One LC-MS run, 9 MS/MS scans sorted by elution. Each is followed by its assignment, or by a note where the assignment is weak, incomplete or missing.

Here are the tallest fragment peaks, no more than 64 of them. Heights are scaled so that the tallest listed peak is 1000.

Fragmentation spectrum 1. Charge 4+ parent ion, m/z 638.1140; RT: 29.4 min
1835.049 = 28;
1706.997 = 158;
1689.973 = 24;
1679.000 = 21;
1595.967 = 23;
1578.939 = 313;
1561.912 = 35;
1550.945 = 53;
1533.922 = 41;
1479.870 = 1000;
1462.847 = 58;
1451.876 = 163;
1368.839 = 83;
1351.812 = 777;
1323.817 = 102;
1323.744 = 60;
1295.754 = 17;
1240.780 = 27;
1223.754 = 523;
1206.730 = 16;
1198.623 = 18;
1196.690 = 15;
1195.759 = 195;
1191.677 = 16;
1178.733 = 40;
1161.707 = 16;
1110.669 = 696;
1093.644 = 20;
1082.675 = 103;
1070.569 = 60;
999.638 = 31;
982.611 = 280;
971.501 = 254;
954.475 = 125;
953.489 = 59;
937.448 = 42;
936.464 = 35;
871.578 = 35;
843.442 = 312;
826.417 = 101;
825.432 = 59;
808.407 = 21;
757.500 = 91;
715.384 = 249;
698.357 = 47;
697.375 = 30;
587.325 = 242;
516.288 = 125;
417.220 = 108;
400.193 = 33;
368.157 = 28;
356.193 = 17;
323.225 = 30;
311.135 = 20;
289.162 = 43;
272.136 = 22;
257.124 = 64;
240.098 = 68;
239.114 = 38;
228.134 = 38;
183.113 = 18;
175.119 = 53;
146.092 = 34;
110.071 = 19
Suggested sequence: K(+304.21)RPAPQQIQQVQQQAVQNR (confidence 98%)
Assignments: {"y1 +R": 175.119, "y2 +N": 289.162, "y3 +Q": 417.220, "y4 +V": 516.288, "y5 +A": 587.325, "y6 +Q": 715.384, "y7 +Q": 843.442, "y8 +Q": 971.501, "y9 +V": 1070.569, "y10 +Q": 1198.623, "b4": 757.500, "b6 +PQ": 982.611, "b7 +Q": 1110.669, "b8 +I": 1223.754, "b9 +Q": 1351.812, "b10 +Q": 1479.870, "b11 +V": 1578.939, "b12 +Q": 1706.997, "b13 +Q": 1835.049, "y2-17": 272.136, "y3-17": 400.193, "y6-17": 698.357, "y7-17": 826.417, "y8-17": 954.475, "b7-17": 1093.644, "b8-17": 1206.730, "b10-17": 1462.847, "b11-17": 1561.912, "b12-17": 1689.973, "a7": 1082.675, "a8": 1195.759, "a9": 1323.817, "a10": 1451.876, "a11": 1550.945, "a12": 1679.000, "QV internal": 228.134, "QQ internal": 257.124, "QQV internal": 356.193}

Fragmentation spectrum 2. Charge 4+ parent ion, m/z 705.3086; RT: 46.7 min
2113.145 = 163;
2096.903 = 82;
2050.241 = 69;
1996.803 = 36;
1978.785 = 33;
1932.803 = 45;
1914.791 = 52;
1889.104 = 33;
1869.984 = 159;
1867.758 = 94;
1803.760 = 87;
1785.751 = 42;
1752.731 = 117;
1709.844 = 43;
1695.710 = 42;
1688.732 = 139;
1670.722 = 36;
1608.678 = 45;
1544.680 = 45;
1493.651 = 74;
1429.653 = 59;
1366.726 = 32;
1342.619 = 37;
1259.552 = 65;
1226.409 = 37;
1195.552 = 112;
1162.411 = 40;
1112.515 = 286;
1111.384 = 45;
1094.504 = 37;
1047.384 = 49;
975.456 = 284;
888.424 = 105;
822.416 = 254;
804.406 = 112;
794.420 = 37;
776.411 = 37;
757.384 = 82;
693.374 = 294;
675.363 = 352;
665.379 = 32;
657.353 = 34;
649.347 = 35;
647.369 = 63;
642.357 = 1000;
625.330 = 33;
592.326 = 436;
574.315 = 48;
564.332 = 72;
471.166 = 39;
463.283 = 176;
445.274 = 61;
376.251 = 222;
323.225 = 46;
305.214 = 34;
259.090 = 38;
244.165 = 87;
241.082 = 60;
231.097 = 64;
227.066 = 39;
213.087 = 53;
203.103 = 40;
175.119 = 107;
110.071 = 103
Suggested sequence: (+304.21)-ASETEEN(+0.98)GSDSFM(+15.99)HSMDPQLER (confidence 90%)
Assignments: {"y1 +R": 175.119, "y5": 642.357, "y6 +D": 757.384, "y7 +M": 888.424, "y8 +S": 975.456, "y9 +H": 1112.515, "y10 +M(+15.99)": 1259.552, "y12 +SF": 1493.651, "y13 +D": 1608.678, "y14 +S": 1695.710, "y15 +G": 1752.731, "y16 +N(+0.98)": 1867.758, "y17 +E": 1996.803, "b1 +(+304.21)-A": 376.251, "b2 +S": 463.283, "b3 +E": 592.326, "b4 +T": 693.374, "b5 +E": 822.416, "y5-17": 625.330, "y9-18": 1094.504, "y10-64": 1195.552, "y11-64": 1342.619, "y12-64": 1429.653, "y13-64": 1544.680, "y15-64": 1688.732, "y16-64": 1803.760, "y17-64": 1932.803, "y17-18": 1978.785, "b2-18": 445.274, "b3-18": 574.315, "b4-18": 675.363, "b5-18": 804.406, "a3": 564.332, "a4": 665.379, "a5": 794.420, "ET-28 internal": 203.103, "DP internal": 213.087, "ET internal": 231.097, "EE-18 internal": 241.082, "EE internal": 259.090, "HSMD internal": 471.166, "Imm-H": 110.071, "cleaved tag": 305.214}

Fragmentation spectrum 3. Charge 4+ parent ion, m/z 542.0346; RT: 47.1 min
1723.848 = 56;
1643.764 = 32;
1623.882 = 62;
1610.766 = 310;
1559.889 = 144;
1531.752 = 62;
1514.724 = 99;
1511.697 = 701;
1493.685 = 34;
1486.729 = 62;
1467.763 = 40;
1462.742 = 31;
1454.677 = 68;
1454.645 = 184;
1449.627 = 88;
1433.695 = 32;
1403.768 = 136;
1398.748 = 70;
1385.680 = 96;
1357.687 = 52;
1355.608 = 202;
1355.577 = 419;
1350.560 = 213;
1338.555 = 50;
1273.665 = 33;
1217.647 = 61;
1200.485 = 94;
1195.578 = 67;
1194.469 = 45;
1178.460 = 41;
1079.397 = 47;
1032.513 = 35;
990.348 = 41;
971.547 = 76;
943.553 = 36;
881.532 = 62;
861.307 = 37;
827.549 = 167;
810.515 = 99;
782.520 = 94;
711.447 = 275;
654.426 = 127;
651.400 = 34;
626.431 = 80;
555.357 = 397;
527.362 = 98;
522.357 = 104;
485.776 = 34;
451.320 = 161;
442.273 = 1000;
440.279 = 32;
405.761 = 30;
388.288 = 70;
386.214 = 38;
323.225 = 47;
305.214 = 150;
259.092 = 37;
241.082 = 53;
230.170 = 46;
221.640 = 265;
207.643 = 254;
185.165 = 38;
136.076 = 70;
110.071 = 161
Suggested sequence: (+304.21)-HLVGVC(+57.02)YTEEEAK(+304.21) and a sodium ion in place of a proton (+21.982 Da), position not fixed by the fragments (confidence 90%)
Assignments: {"y1 +K(+304.21)": 451.320, "y2 +A": 522.357, "y3 +E": 651.400, "y6 +TE(+21.98)E": 1032.513, "y7 +Y": 1195.578, "y8 +C(+57.02)": 1355.608, "y9 +V": 1454.677, "y10 +G": 1511.697, "y11 +V": 1610.766, "y12 +L": 1723.848, "b1 +(+304.21)-H": 442.273, "b1(2+)": 221.640, "b2 +L": 555.357, "b3 +V": 654.426, "b4 +G": 711.447, "b5 +V": 810.515, "b5(2+)": 405.761, "b6(2+) +C(+57.02)": 485.776, "b9 +YTE(+21.98)": 1385.680, "b10 +E": 1514.724, "b11 +E": 1643.764, "y10-18": 1493.685, "a2": 527.362, "a3": 626.431, "a5": 782.520, "a9": 1357.687, "a10": 1486.729, "EE-18 internal": 241.082, "EE internal": 259.092, "Imm-H": 110.071, "Imm-Y": 136.076, "cleaved tag": 305.214}

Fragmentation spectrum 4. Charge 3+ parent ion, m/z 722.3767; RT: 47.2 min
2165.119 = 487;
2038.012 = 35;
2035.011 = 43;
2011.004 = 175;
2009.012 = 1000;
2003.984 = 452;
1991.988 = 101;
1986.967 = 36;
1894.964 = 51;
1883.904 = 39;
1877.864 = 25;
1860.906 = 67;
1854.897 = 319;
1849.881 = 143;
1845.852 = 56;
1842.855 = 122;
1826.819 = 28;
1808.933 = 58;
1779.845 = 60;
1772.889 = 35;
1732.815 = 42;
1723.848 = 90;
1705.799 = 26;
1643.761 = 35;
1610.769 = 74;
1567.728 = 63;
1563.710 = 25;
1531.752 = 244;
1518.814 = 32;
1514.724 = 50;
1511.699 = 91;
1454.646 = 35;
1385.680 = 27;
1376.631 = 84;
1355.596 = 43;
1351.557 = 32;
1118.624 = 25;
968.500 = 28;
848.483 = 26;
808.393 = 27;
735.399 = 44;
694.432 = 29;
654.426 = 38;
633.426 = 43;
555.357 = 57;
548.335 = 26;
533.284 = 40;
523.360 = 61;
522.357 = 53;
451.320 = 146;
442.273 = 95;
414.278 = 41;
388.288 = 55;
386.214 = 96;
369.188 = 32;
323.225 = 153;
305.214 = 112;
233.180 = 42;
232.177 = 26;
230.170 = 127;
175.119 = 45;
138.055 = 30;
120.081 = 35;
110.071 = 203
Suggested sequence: (+304.21)-HLVGVC(+57.02)YTEEEAK(+304.21) plus a sodium ion in place of a proton (+21.982 Da), site not determined (confidence 90%)
Assignments: {"y1 +K(+304.21)": 451.320, "y2 +A": 522.357, "y8": 1355.596, "y10 +GV": 1511.699, "y11 +V": 1610.769, "y12 +L": 1723.848, "b1 +(+304.21)-H": 442.273, "b2 +L": 555.357, "b3 +V": 654.426, "b9": 1385.680, "b10 +E": 1514.724, "b11 +E": 1643.761, "a1": 414.278, "parent": 2165.119, "Imm-H": 110.071, "cleaved tag": 305.214}

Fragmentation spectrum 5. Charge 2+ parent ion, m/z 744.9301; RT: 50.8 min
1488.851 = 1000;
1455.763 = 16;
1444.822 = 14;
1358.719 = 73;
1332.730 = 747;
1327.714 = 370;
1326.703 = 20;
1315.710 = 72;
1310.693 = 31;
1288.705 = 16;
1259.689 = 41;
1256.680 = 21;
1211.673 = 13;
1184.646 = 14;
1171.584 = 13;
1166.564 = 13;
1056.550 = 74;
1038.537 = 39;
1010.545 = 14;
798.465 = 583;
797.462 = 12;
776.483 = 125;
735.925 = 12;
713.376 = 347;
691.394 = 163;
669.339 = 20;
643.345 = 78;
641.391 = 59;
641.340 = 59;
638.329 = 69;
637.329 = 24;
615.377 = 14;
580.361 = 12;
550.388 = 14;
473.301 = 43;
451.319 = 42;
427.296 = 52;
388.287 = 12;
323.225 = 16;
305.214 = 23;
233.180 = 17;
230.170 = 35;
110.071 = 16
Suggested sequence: none found

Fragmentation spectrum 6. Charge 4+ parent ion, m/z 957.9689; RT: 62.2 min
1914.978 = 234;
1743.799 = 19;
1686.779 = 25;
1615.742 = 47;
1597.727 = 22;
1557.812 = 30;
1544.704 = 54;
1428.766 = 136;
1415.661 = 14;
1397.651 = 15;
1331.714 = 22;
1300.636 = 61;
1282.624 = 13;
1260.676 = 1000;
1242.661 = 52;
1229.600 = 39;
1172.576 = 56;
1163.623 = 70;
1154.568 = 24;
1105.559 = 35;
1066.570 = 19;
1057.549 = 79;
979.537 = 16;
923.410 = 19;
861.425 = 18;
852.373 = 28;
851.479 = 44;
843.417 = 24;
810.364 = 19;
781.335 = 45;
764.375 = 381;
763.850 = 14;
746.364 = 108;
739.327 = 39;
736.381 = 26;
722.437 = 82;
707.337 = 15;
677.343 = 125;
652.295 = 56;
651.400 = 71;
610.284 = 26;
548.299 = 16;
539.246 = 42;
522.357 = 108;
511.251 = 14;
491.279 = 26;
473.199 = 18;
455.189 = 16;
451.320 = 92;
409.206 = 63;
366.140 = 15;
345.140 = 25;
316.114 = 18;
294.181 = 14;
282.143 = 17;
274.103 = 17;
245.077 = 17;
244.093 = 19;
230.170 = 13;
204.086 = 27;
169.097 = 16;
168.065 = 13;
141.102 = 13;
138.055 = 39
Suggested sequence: (+304.21)-GEGESPPVN(+0.98)GADEAAGATGDAIEPAPPSQEAEAK(+304.21) (confidence 99%)
Assignments: {"y1 +K(+304.21)": 451.320, "y2 +A": 522.357, "y3 +E": 651.400, "y4 +A": 722.437, "y5 +E": 851.479, "y6 +Q": 979.537, "y7 +S": 1066.570, "y8 +P": 1163.623, "y9 +P": 1260.676, "y10 +A": 1331.714, "y11 +P": 1428.766, "y12 +E": 1557.812, "b2 +(+304.21)-GE": 491.279, "b3 +G": 548.299, "b4 +E": 677.343, "b5 +S": 764.375, "b6 +P": 861.425, "b8 +PV": 1057.549, "b9 +N(+0.98)": 1172.576, "b10 +G": 1229.600, "b11 +A": 1300.636, "b12 +D": 1415.661, "b13 +E": 1544.704, "b14 +A": 1615.742, "b15 +A": 1686.779, "b16 +G": 1743.799, "y9-18": 1242.661, "b5-18": 746.364, "b6-18": 843.417, "b9-18": 1154.568, "b11-18": 1282.624, "b12-18": 1397.651, "b14-18": 1597.727, "a5": 736.381, "PA-28 internal": 141.102, "PA internal": 169.097, "N(+0.98)GA internal": 244.093, "DE internal": 245.077, "GES internal": 274.103, "SPP internal": 282.143, "PPV internal": 294.181, "EGE internal": 316.114, "SQE internal": 345.140, "PPVN(+0.98) internal": 409.206, "PPSQE internal": 539.246, "PPSQEA internal": 610.284}

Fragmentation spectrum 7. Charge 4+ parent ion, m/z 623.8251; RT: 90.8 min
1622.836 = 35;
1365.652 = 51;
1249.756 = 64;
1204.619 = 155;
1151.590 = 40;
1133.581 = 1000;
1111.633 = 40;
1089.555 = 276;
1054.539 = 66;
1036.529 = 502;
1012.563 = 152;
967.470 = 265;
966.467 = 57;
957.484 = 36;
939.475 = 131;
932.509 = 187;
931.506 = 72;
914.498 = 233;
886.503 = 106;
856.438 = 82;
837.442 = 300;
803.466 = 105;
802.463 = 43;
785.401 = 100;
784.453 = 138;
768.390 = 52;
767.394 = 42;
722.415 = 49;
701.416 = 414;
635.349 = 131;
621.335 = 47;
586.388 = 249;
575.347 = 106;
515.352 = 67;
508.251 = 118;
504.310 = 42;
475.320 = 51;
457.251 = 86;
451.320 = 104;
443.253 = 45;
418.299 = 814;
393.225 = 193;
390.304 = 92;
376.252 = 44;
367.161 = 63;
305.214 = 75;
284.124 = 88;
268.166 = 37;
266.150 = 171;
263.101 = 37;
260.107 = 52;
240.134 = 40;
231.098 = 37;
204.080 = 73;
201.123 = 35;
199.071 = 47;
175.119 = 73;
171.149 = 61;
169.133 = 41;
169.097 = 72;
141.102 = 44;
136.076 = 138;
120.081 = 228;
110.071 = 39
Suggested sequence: none found

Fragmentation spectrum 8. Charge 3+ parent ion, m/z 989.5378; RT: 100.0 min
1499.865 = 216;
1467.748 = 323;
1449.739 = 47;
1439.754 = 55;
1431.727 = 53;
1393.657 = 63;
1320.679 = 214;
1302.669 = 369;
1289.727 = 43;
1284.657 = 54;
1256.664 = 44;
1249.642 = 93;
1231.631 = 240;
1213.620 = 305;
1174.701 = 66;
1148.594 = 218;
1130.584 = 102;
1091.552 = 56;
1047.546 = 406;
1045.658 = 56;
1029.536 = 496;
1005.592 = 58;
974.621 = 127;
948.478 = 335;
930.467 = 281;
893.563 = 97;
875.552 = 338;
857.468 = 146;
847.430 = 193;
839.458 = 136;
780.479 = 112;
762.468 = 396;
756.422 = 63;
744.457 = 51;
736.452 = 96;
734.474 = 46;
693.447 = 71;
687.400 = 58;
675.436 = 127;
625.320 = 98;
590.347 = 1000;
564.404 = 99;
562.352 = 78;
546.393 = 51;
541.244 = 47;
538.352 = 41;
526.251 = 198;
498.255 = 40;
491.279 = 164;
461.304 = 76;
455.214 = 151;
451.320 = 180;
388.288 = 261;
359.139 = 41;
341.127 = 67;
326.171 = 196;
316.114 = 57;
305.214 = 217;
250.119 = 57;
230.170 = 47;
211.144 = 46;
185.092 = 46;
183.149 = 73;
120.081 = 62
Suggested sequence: unidentified

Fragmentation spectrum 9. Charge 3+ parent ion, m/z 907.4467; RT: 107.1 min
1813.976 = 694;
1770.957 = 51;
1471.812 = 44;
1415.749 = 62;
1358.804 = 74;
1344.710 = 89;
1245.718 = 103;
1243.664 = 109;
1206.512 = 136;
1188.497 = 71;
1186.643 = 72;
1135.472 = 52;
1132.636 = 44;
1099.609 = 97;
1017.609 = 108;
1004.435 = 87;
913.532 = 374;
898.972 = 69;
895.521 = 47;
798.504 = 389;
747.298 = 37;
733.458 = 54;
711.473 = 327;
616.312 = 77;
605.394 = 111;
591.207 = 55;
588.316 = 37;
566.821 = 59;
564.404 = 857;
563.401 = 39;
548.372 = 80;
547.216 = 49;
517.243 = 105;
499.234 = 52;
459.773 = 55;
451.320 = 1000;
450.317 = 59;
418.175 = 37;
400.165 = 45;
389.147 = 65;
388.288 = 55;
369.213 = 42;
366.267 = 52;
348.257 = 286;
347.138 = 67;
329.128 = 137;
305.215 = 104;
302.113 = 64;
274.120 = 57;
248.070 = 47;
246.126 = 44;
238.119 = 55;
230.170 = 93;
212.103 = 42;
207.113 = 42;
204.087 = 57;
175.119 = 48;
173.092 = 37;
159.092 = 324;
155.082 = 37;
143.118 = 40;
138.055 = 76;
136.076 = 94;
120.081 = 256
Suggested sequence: VSC(+57.02)LGVTDDGMAVATGSWDSFLK(+304.21) (confidence 99%)
Assignments: {"y1 +K(+304.21)": 451.320, "y2 +L": 564.404, "y3 +F": 711.473, "y4 +S": 798.504, "y5 +D": 913.532, "y6 +W": 1099.609, "y7 +S": 1186.643, "y8 +G": 1243.664, "y9 +T": 1344.710, "y10 +A": 1415.749, "b3 +VSC(+57.02)": 347.138, "b5 +LG": 517.243, "b6 +V": 616.312, "b10": 1004.435, "b11 +M": 1135.472, "b12 +A": 1206.512, "y5-18": 895.521, "b3-18": 329.128, "b5-18": 499.234, "b12-18": 1188.497, "a6": 588.316, "AT-18 internal": 155.082, "AT internal": 173.092, "C(+57.02)L-28 internal": 246.126, "SC(+57.02) internal": 248.070, "C(+57.02)L internal": 274.120, "WD internal": 302.113, "SWD internal": 389.147, "SC(+57.02)LG internal": 418.175, "Imm-F": 120.081, "Imm-W": 159.092, "cleaved tag": 305.215}

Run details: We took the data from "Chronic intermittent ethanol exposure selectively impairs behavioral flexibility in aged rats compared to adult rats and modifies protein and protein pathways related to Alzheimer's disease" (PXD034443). Material from Rattus norvegicus was analysed. Recorded for this sample: material: hippocampus; time: young adult (8 weeks old at start); tmt mix: ethanol gavage and water gavage rats; fraction: 23. Enzyme: trypsin. The spectra were recorded on Q Exactive HF.